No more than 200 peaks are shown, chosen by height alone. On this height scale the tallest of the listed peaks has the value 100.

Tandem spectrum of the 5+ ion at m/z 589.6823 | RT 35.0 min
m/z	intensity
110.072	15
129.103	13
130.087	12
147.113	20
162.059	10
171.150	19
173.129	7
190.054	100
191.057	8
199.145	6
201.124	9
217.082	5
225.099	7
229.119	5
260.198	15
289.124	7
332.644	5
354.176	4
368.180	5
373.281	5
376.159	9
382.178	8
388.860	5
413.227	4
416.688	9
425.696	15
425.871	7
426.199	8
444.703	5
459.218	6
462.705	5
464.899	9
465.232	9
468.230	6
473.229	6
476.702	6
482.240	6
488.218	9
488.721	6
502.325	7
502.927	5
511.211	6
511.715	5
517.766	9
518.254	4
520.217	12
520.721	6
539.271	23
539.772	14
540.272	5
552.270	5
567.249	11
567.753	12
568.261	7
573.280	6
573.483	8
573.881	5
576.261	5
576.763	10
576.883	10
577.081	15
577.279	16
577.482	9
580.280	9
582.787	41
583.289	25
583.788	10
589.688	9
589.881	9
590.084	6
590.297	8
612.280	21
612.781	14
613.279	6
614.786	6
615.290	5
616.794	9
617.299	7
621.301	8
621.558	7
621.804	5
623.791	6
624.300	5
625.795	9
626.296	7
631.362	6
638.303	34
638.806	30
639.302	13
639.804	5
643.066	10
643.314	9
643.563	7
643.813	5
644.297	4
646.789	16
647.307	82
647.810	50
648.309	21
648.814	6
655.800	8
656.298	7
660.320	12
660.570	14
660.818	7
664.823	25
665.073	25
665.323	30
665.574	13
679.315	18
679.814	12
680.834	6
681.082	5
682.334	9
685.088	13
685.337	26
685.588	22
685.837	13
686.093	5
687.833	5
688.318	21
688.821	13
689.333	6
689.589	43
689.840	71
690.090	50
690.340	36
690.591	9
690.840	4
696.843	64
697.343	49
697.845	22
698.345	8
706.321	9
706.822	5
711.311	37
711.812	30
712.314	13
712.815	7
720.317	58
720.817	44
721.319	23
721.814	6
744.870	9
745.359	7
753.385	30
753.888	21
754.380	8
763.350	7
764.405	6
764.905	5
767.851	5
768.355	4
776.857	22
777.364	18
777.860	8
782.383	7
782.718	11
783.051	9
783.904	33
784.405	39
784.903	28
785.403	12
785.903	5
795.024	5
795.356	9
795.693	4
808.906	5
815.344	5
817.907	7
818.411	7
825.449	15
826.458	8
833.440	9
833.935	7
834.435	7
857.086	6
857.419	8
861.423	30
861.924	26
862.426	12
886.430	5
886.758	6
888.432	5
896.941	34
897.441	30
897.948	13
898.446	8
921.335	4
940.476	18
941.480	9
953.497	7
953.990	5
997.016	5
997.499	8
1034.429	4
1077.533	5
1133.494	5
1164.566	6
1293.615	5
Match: [Acetyl]-M[Oxidation]VSSHSAGHSLASELVESHDGHEEIIK [99%]
Formula: C123H194N36O46S
Precursor mass error: +2.8 ppm
Matched intensity: 59%
Backbone bonds with an ion: 22 of 26
Residues whose order the peaks leave open: S4-H5, S6-G8, G21-H22
Marked peaks: 190.054 b1, 647.307 y11++, 696.843 y12++, 720.317 b14++, 647.810 y11++ 13C, 697.343 y12++ 13C, 720.817 b14++ 13C, 582.787 y10++, 711.311 b14-H2O++, 896.941 y16++, 638.303 y11-H2O++, 897.441 y16++ 13C, 711.812 b14-H2O++ 13C, 638.806 y11-H2O++ 13C, 861.423 y15++, 753.385 y13++, 861.924 y15++ 13C, 583.289 y10++ 13C, 539.271 y9++, 721.319 b14++ 13C2, 697.845 y12++ 13C2, 776.857 b15++, 753.888 y13++ 13C, 648.309 y11++ 13C2, 612.280 b12++, 147.113 y1, 777.364 b15++ 13C, 940.476 y8, 577.279 precursor-CH4SO^5 13C2, 646.789 b13-H2O++, 110.072 imm H, 825.449 y7, 577.081 precursor-CH4SO^5 13C, 260.198 y2, 612.781 b12++ 13C, 539.772 y9++ 13C, 639.302 y11-H2O++ 13C2, 712.314 b14-H2O++ 13C2, 897.948 y16++ 13C2, 129.103 y1-H2O, 520.217 b10++, 862.426 y15++ 13C2, 567.753 b11-H2O++, 130.087 y1-NH3, 782.718 y22+++ 13C, 162.059 a1, 583.788 y10++ 13C2, 576.883 precursor-CH4SO^5, 576.763 b11++, 465.232 y12+++ 13C, 744.870 y13-NH3++, 783.051 y22+++ 13C2, 376.159 b3, 201.124 int(SL), 464.899 y12+++, 577.482 precursor-CH4SO^5 13C3, 941.480 y8 13C, 655.800 b13++, 857.419 y24+++ 13C, 777.860 b15++ 13C2, 826.458 y7 13C, 898.446 y16++ 13C3, 698.345 y12++ 13C3, 191.057 b1 13C, 712.815 b14-H2O++ 13C3, 225.099 int(SH), 289.124 b2, 502.325 y4, 782.383 y22+++, 817.907 y14++, 818.411 y14++ 13C, 656.298 b13++ 13C, 173.129 int(SL-CO), 648.814 y11++ 13C3, 857.086 y24+++, 1164.566 y10, 631.362 y5, 613.279 b12++ 13C2, 520.721 b10++ 13C, 511.211 b10-H2O++, 721.814 b14++ 13C3, 476.702 b9++, 217.082 int(SE), 815.344 b8, 511.715 b10-H2O++ 13C, 1077.533 y9, 388.860 y10+++, 767.851 b15-H2O++, 888.432 y16-NH3++, 540.272 y9++ 13C2, 808.906 y14-H2O++, 373.281 y3, 687.833 y12-H2O++, 229.119 int(VE), 1293.615 y11, 639.804 y11-H2O++ 13C3, 413.227 y7++, 768.355 b15-H2O++ 13C

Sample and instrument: This one is from Homo sapiens. MS2 fragmentation method: HCD.